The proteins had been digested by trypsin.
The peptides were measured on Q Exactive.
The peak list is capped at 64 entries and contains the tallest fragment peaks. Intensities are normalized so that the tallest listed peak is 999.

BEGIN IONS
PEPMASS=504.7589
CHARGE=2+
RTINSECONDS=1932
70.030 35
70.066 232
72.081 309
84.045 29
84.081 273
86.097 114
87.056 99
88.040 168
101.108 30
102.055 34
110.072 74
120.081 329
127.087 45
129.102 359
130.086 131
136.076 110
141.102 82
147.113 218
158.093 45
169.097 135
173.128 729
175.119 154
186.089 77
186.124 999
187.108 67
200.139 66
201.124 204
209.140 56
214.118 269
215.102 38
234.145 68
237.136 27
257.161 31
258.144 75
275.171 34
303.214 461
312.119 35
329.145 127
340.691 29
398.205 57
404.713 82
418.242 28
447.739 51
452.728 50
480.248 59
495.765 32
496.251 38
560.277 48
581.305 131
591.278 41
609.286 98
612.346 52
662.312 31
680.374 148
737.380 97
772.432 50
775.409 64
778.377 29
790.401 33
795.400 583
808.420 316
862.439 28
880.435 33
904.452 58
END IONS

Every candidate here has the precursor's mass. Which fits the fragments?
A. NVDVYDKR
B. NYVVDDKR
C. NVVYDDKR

A, i.e. NVDVYDKR.

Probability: 99%
Fragment ions:
  175.119 y1
  303.214 y2
  418.242 y3
  581.305 y4
  680.374 y5
  340.691 y5++
  795.400 y6
  398.205 y6++
  447.739 y7++
  214.118 b2
  329.145 b3
  591.278 b5
  158.093 y1-NH3
  778.377 y6-NH3
  312.119 b3-NH3
  87.056 a1
  186.124 a2
  496.251 p-NH3++
  187.108 internal VD-CO
  215.102 internal VD
  72.081 immonium V
  84.081 immonium K-NH3
  88.040 immonium D
  101.108 immonium K
  136.076 immonium Y
Apparently also in the isolation window: SIAKEGFEK/2 at m/z 504.77, with y1 147.113, b2 201.124, y4 480.248, y5 609.286, y6 737.380, y7 808.420